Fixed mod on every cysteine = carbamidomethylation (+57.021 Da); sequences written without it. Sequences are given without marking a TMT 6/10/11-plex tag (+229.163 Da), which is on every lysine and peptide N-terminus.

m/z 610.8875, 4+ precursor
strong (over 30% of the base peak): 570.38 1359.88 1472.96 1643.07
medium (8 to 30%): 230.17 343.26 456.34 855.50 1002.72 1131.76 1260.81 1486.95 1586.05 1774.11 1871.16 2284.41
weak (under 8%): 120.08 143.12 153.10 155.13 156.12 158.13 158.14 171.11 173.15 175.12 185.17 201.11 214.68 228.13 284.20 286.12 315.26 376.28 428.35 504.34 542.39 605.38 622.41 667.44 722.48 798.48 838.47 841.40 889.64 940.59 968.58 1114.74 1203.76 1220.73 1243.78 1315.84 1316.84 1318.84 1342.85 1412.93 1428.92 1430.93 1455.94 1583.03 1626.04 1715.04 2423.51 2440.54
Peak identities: 175.12 = y1 +R | 889.64 = y3 +KK | 1002.72 = y4 +L | 1131.76 = y5 +E | 1260.81 = y6 +E | 1359.88 = y7 +V | 1472.96 = y8 +L | 1586.05 = y9 +L | 1643.07 = y10 +G | 1774.11 = y11 +M | 1871.16 = y12 +P | 343.26 = b1 +I | 456.34 = b2 +I | 570.38 = b3 +N | 667.44 = b4 +P | 798.48 = b5 +M | 855.50 = b6 +G | 968.58 = b7 +L | 1114.74 = y5-NH3 | 1243.78 = y6-NH3 | 1342.85 = y7-NH3 | 1455.94 = y8-NH3 | 1626.04 = y10-NH3 | 838.47 = b6-NH3 | 315.26 = a1 | 428.35 = a2 | 542.39 = a3 | 940.59 = a7 | 2440.54 = precursor | 143.12 = internal-GL-CO | 171.11 = internal-GL | 228.13 = internal-IN | 284.20 = internal-GLL | 286.12 = internal-PMG | 230.17 = tag ion
Sequence: IINPMGLLVEELKKR
How sure: 99%
PTMs: only the fixed ones; Formula: C103[13C]12H201N24[15N]3O27S; Mass error: -0.4 ppm; Explained intensity: 84%; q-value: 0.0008; Observed mass: 2439.521 Da; Order taken from the database: none

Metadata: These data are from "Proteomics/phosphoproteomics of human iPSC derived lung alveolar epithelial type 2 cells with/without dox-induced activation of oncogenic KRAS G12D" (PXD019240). The origin of the sample is Homo sapiens. Sample conditions: strain: iPSC line with NKX2-1 GFP and SFTPC tdTomato reporters; material: iPSC-derived alveolar epithelial type 2 cells; genotype: doxycycline-inducible KRAS G12D in AAVS1; extract: whole proteome; tmt mix: doxycycline vs vehicle. Enzyme used for proteolysis: trypsin. Acquired on Q Exactive HF-X. Processing: isotope clusters collapsed and converted to charge 1; other peaks left as measured.